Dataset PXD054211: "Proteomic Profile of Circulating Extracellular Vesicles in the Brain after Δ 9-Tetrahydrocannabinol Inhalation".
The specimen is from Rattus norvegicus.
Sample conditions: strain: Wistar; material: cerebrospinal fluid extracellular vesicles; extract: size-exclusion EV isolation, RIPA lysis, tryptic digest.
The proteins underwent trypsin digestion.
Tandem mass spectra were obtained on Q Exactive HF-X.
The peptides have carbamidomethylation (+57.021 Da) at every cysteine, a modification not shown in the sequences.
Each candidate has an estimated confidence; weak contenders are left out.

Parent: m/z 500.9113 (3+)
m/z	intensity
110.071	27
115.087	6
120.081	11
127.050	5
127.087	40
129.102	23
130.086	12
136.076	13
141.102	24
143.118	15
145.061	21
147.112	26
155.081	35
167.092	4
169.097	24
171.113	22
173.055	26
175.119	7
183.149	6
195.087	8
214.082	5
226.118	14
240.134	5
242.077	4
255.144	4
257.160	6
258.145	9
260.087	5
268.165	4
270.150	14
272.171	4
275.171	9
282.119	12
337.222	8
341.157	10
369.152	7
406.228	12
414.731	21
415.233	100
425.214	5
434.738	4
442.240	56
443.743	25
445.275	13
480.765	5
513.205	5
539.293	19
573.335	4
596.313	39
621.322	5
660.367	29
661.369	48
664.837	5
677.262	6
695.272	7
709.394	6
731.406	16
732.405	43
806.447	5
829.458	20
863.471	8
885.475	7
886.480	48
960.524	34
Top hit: DGSSGHPGPIGPP(+15.99)GPR
Match confidence: moderate
Fragment matches:
  110.071 Imm-H
  145.061 a2
  173.055 b2
  175.119 y1
  242.077 b3-H2O
  255.144 y2-NH3
  260.087 b3
  268.165 int GPI
  270.150 y5^2+
  272.171 y2
  282.119 int SGH
  369.152 int SSGH
  425.214 y4-NH3
  442.240 y4
  480.765 y10^2+
  539.293 y5
  596.313 y6
  621.322 y13^2+
  664.837 y14^2+
  677.262 b8-H2O
  695.272 b8
  709.394 y7
  806.447 y8
  863.471 y9
  960.524 y10